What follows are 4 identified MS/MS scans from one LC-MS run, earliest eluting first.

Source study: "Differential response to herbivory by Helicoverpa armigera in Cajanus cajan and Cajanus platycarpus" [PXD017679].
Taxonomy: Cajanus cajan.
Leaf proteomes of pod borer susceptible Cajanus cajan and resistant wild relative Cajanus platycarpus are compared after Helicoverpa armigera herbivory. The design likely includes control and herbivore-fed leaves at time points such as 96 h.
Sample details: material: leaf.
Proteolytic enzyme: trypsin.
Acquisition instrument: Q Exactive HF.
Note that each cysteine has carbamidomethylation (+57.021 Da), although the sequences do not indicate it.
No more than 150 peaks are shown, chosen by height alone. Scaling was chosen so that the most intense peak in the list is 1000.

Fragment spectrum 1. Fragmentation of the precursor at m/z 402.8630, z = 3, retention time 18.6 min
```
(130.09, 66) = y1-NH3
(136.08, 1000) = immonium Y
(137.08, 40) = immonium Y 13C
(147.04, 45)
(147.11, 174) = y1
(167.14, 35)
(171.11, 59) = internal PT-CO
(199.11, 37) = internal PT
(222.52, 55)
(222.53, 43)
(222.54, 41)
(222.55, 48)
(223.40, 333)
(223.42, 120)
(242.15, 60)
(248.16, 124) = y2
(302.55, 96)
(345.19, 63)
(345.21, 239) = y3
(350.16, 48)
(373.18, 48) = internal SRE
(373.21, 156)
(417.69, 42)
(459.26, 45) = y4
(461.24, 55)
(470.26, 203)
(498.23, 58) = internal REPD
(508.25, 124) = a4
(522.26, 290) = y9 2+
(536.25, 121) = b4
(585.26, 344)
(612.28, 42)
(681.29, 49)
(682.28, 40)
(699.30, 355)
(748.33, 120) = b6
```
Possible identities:
1. YSREPDNPTK - secure, 99%
Theoretical neutral mass: 1205.5677 Da | Bond coverage: 6 of 9 | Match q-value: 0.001

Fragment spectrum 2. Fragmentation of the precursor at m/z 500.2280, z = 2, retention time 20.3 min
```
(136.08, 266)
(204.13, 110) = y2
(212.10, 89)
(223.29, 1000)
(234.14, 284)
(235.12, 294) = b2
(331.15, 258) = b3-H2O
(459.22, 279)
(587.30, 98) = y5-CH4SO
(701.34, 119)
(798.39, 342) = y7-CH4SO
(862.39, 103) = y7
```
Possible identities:
1. HPNWNM[Oxidation]GK - probable, 90%
Theoretical neutral mass: 998.4392 Da | Bond coverage: 3 of 7 | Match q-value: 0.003 | From protein: 1-deoxy-D-xylulose-5-phosphate reductoisomerase (KK1_027159, A0A151S841)

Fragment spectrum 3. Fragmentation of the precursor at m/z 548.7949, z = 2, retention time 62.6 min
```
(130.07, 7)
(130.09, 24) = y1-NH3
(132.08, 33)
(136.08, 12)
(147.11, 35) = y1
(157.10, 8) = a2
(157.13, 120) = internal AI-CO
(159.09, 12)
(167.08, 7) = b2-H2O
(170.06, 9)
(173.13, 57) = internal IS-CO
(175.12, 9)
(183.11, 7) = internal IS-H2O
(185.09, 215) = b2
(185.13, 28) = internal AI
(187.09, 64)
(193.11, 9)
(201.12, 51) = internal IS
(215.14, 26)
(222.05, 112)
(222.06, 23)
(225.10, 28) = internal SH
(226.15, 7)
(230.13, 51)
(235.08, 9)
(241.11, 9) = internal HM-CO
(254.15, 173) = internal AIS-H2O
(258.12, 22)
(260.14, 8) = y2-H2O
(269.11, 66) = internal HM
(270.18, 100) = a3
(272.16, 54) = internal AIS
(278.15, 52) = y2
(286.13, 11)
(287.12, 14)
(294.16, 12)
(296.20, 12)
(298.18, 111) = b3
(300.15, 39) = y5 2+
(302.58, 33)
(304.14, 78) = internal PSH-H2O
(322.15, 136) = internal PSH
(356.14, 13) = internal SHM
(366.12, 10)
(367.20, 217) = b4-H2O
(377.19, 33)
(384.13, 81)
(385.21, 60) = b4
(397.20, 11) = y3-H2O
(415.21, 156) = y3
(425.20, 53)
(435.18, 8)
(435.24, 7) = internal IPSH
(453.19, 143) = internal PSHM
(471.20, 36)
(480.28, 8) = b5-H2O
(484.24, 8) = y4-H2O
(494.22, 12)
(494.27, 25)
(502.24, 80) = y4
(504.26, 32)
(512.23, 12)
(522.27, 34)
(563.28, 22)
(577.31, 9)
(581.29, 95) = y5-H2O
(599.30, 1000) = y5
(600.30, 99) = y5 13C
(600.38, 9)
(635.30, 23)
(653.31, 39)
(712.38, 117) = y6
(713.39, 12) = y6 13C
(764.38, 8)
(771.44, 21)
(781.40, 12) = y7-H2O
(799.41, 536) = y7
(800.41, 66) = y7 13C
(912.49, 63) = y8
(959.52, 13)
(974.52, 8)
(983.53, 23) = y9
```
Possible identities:
1. [Acetyl]-AAISIPSHMK - secure, 99%
Theoretical neutral mass: 1095.5747 Da | Bond coverage: 9 of 9 | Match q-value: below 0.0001 | From protein: Enoyl reductase (ER) domain-containing protein (KK1_048339, A0A151QM47)

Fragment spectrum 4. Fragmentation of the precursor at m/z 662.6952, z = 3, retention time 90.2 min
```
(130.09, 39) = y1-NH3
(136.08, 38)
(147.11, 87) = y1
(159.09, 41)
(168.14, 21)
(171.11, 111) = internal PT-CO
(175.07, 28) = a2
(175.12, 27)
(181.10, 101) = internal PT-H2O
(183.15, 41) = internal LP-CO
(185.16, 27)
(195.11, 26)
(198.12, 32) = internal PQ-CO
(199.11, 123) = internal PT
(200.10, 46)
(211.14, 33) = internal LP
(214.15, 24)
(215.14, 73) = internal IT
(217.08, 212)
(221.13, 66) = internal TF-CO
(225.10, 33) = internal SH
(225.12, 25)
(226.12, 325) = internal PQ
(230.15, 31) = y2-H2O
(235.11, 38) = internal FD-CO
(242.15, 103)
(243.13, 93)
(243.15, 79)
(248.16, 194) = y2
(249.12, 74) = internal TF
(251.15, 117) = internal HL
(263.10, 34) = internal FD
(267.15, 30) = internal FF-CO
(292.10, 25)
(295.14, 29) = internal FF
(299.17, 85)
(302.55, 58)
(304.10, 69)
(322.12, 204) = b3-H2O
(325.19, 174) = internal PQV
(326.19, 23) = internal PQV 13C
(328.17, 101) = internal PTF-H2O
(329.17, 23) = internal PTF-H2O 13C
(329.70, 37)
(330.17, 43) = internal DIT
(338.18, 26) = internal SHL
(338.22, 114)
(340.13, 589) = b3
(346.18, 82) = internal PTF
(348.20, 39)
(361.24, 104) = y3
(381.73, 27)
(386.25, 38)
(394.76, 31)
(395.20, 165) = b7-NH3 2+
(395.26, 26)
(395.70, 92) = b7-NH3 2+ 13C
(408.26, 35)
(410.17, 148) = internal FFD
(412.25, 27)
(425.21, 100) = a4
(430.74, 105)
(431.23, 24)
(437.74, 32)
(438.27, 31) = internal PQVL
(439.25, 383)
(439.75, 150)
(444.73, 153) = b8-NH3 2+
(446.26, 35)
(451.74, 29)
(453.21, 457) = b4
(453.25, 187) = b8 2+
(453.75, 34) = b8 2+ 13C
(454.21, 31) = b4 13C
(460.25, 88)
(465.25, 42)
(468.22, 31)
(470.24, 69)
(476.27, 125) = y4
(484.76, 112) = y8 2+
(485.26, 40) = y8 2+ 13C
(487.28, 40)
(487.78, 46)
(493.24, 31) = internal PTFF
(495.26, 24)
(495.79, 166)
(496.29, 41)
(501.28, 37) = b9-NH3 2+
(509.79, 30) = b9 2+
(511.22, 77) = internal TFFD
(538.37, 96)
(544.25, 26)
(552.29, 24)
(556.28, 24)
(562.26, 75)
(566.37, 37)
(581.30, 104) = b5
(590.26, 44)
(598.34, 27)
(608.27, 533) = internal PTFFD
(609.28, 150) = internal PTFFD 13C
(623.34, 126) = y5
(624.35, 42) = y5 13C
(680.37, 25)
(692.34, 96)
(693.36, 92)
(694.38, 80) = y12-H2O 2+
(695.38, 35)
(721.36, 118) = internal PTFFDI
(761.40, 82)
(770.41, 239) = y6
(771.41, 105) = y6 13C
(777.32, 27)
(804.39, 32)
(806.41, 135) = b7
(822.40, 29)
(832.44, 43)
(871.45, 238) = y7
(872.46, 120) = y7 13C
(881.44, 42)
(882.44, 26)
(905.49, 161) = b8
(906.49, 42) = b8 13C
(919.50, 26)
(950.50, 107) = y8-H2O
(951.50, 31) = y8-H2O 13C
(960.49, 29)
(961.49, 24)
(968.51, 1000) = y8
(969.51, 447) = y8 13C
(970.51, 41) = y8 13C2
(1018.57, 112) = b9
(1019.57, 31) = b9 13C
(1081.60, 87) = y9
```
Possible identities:
1. DSHLKPQVLPTFFDITK - secure, 99%
Theoretical neutral mass: 1985.0622 Da | Bond coverage: 13 of 16 | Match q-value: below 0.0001 | From protein: glutamate synthase (ferredoxin) (KK1_032080, A0A151RUY7)